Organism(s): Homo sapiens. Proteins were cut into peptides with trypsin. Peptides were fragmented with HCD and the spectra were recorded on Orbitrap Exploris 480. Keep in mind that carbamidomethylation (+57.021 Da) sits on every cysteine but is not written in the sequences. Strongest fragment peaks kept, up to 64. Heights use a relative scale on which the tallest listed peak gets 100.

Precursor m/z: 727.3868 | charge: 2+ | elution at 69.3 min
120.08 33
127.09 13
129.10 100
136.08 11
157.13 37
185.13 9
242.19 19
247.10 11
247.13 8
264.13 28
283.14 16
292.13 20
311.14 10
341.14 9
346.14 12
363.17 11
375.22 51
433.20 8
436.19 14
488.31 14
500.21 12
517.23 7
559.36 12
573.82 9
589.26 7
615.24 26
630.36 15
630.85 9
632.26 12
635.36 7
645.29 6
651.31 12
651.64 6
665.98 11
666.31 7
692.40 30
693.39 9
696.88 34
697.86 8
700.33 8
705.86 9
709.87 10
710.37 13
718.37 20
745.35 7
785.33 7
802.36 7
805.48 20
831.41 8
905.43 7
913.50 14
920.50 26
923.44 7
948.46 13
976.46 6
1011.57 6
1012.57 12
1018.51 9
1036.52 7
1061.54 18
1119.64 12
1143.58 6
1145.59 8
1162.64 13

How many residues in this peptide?
Its length is 12 residues.

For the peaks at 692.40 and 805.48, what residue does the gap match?
Here the gap is 113.08, a match for leucine or isoleucine (L/I) with its residue mass of 113.08.

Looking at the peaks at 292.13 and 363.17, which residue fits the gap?
Gap: 71.04 | Match: alanine (A) | Residue mass: 71.04

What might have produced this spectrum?
QYAK[+43.0058]DIGFIKLD
Probability: 90%

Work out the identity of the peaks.
120.08	Imm-F
136.08	Imm-Y
247.13	y2
264.13	a2
292.13	b2
346.14	b3-NH3
363.17	b3
375.22	y3
488.31	y4
632.26	b5-NH3
692.40	y6
718.37	parent-H2O++
745.35	b6-NH3
802.36	b7-NH3
805.48	y7
920.50	y8
948.46	b8-H2O
1061.54	b9-H2O
1162.64	y10

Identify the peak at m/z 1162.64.
m/z 1162.64 = y10; the last 10 residues (AKDIGFIKLD), charge 1+.